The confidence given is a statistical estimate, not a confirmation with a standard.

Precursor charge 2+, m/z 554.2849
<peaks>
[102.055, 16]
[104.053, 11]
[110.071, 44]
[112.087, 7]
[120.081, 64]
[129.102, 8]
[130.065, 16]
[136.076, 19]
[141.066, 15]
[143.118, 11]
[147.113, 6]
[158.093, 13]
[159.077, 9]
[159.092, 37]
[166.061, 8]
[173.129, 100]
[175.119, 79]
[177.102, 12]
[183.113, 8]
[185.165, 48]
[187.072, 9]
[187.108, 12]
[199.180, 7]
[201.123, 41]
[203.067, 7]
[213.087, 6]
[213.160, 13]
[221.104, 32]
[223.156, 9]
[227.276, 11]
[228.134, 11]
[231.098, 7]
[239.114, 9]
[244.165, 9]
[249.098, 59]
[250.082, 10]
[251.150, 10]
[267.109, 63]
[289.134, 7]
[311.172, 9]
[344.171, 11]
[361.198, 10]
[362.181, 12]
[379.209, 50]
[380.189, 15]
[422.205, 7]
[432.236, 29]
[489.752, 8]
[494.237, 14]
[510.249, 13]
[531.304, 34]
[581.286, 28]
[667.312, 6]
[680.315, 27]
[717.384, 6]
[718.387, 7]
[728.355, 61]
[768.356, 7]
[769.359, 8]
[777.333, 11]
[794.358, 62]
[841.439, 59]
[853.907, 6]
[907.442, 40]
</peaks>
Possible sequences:
1. SLINWDGFR: 0.99
Modifications: none; Calculated mass: 1106.5509 Da; Precursor error: +3.9 ppm; Matched intensity: 42%; Bonds covered: 6 of 8; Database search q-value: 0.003; Cleavage: one end was not made by the enzyme
Ion assignments: 175.119: y1 | 379.209: y3 | 494.237: y4 | 680.315: y5 | 794.358: y6 | 907.442: y7 | 201.123: b2 | 158.093: y1-17 | 361.198: y3-18 | 362.181: y3-17 | 777.333: y6-17 | 183.113: b2-18 | 769.359: b7-17 | 173.129: a2 | 228.134: int IN | 112.087: Imm-R-17 | 120.081: Imm-F | 159.092: Imm-W

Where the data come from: The protein sample was treated with trypsin for digestion. Method used for fragmentation: HCD.